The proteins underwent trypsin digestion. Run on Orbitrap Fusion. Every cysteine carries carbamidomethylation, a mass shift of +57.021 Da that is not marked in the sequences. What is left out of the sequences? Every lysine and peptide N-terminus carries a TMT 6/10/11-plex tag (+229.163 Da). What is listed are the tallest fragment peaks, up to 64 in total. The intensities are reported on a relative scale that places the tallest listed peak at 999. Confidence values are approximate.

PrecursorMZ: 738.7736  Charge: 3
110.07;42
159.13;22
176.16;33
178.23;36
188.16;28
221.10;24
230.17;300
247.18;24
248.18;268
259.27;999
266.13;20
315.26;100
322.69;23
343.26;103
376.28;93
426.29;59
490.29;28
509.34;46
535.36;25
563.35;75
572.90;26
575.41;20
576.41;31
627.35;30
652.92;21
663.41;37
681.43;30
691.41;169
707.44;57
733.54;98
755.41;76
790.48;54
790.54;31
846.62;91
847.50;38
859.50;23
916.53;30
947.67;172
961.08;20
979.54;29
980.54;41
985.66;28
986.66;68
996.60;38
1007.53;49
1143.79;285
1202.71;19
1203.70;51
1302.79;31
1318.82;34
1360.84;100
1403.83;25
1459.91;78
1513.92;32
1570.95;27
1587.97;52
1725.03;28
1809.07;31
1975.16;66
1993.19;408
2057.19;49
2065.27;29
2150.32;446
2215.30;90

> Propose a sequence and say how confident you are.
LM[Oxidation]HQVGCPVTIKK - 99%

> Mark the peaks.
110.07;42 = Imm-H
159.13;22 = unassigned
176.16;33 = unassigned
178.23;36 = unassigned
188.16;28 = unassigned
221.10;24 = unassigned
230.17;300 = tag ion
247.18;24 = unassigned
248.18;268 = unassigned
259.27;999 = unassigned
266.13;20 = unassigned
315.26;100 = a1
322.69;23 = unassigned
343.26;103 = b1
376.28;93 = y1
426.29;59 = b2-CH4SO
490.29;28 = b2
509.34;46 = unassigned
535.36;25 = unassigned
563.35;75 = b3-CH4SO
572.90;26 = unassigned
575.41;20 = unassigned
576.41;31 = unassigned
627.35;30 = b3
652.92;21 = unassigned
663.41;37 = unassigned
681.43;30 = unassigned
691.41;169 = b4-CH4SO
707.44;57 = unassigned
733.54;98 = y2
755.41;76 = b4
790.48;54 = b5-CH4SO
790.54;31 = unassigned
846.62;91 = y3
847.50;38 = b6-CH4SO
859.50;23 = unassigned
916.53;30 = unassigned
947.67;172 = y4
961.08;20 = unassigned
979.54;29 = unassigned
980.54;41 = unassigned
985.66;28 = unassigned
986.66;68 = unassigned
996.60;38 = unassigned
1007.53;49 = b7-CH4SO
1143.79;285 = y6
1202.71;19 = unassigned
1203.70;51 = unassigned
1302.79;31 = unassigned
1318.82;34 = unassigned
1360.84;100 = y8
1403.83;25 = unassigned
1459.91;78 = y9
1513.92;32 = unassigned
1570.95;27 = y10-NH3
1587.97;52 = y10
1725.03;28 = y11
1809.07;31 = unassigned
1975.16;66 = unassigned
1993.19;408 = unassigned
2057.19;49 = unassigned
2065.27;29 = unassigned
2150.32;446 = unassigned
2215.30;90 = unassigned

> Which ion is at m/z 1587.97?
At m/z 1587.97 the ion is y10, which denotes the last 10 residues (QVGCPVTIKK), charge 1+.